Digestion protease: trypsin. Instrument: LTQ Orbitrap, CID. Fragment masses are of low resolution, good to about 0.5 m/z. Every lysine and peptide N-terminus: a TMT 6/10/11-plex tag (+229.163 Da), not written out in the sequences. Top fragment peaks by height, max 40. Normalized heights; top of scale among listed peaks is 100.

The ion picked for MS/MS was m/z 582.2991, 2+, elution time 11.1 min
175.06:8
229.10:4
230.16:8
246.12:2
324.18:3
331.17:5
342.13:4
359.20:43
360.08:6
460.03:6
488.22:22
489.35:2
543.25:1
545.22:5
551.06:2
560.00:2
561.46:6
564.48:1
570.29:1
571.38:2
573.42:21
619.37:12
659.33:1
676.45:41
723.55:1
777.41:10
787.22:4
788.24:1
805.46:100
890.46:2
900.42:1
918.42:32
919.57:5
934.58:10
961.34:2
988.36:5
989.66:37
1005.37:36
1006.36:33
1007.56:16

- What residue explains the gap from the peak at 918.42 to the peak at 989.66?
  Observed difference: 71.24. Matching residue: alanine (A). Residue mass: 71.04.

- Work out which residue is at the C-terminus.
  R (arginine).

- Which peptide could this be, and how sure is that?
  EEMGELAR
Certainty: confident

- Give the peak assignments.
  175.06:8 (y1)
229.10:4 (y2-NH3)
230.16:8 (unknown)
246.12:2 (y2)
324.18:3 (unknown)
331.17:5 (a1)
342.13:4 (y3-NH3)
359.20:43 (y3 or b1)
360.08:6 (unknown)
460.03:6 (unknown)
488.22:22 (b2 or y4)
489.35:2 (unknown)
543.25:1 (unknown)
545.22:5 (y5)
551.06:2 (unknown)
560.00:2 (unknown)
561.46:6 (unknown)
564.48:1 (unknown)
570.29:1 (unknown)
571.38:2 (unknown)
573.42:21 (p-H2O 2+)
619.37:12 (b3)
659.33:1 (unknown)
676.45:41 (y6)
723.55:1 (unknown)
777.41:10 (a5)
787.22:4 (unknown)
788.24:1 (unknown)
805.46:100 (y7)
890.46:2 (a6)
900.42:1 (b6-H2O)
918.42:32 (b6)
919.57:5 (b6 isotope)
934.58:10 (unknown)
961.34:2 (unknown)
988.36:5 (unknown)
989.66:37 (b7)
1005.37:36 (unknown)
1006.36:33 (unknown)
1007.56:16 (unknown)

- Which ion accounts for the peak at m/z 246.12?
  It is y2 at m/z 246.12: the last 2 residues (AR), charge 1+.

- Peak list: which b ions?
  b3, b6 and b7.

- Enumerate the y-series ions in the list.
  y1, y2, y5, y6 and y7.